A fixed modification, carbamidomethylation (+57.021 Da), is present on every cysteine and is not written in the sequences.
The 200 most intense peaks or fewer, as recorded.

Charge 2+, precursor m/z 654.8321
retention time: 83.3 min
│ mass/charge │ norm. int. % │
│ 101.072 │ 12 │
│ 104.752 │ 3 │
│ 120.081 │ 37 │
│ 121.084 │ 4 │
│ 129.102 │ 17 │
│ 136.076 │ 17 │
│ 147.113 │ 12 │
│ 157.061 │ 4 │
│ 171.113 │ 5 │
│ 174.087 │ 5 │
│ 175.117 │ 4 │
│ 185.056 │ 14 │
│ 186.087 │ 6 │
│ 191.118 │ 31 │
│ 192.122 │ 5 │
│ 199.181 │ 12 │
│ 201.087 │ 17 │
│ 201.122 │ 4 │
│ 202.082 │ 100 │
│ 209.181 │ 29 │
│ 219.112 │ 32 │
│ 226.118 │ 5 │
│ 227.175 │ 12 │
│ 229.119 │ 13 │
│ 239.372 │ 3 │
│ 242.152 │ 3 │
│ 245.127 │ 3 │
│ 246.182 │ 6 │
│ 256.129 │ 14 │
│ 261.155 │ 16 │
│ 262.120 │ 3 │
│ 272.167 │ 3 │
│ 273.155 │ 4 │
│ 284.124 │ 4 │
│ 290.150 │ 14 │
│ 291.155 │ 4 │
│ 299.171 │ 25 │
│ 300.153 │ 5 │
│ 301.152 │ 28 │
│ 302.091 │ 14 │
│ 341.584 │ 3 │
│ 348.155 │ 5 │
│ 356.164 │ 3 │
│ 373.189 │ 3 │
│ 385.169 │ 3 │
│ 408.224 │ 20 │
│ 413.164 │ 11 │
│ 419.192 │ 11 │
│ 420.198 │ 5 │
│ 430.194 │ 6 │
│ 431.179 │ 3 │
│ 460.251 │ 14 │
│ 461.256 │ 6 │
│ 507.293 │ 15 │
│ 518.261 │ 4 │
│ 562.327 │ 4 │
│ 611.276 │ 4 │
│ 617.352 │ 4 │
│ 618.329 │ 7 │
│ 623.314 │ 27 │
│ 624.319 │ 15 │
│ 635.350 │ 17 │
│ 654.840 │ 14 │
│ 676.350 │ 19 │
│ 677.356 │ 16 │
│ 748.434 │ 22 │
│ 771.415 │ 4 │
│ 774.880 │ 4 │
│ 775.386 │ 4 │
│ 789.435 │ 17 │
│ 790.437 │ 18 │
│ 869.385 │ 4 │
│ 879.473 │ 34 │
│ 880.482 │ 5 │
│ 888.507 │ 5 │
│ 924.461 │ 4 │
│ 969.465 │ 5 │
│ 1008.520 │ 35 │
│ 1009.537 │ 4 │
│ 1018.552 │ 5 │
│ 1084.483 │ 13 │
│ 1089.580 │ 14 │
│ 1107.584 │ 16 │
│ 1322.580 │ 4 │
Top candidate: SNVEMLQVFNK
Conf.: 99%
Molecular formula: C57H93N15O18S | Theoretical neutral mass: 1307.6544 Da | Backbone bonds with an ion: 9 of 10 | Source protein: UPF0291 protein BSQ49_06780 (BSQ49_06780, A0A3Q8CSY5) | Residues: 50-60 | Protein's organism: Liquorilactobacillus hordei
Ion assignments: y1 147.11, y2 261.16, y3 408.22, y4 507.29, y5 635.35, y6 748.43, y7 879.47, y8 1008.52, y9 1107.58, b2 202.08, b3 301.15, b4 430.19, y1-18 129.10, y5-17 618.33, y9-18 1089.58, b2-17 185.06, b3-17 284.12, b4-17 413.16, a2 174.09, a3 273.16, int(VE-28) 201.12, int(VE) 229.12, int(LQ) 242.15, int(FN) 262.12, int(MLQ) 373.19, immonium Q 101.07, immonium F 120.08, immonium F 13C 121.08, y7 13C 880.48
Apparently also in the isolation window: IGQILLTHDVMDYPTSR (3+, m/z 653.67): b2 171.11, y1 175.12, b3 299.17, y4 460.25, y5 623.31, y7 869.39

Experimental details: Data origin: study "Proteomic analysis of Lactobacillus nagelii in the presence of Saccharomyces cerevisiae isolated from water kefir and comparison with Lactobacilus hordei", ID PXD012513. Sample conditions: organism: Liquorilactobacillus hordei; strain: TMW 1.1822; material: whole culture cells; treatment: none (single culture); time: 10 hour; medium: water kefir medium. Enzyme used for proteolysis: trypsin. Acquired on Q Exactive HF with HCD.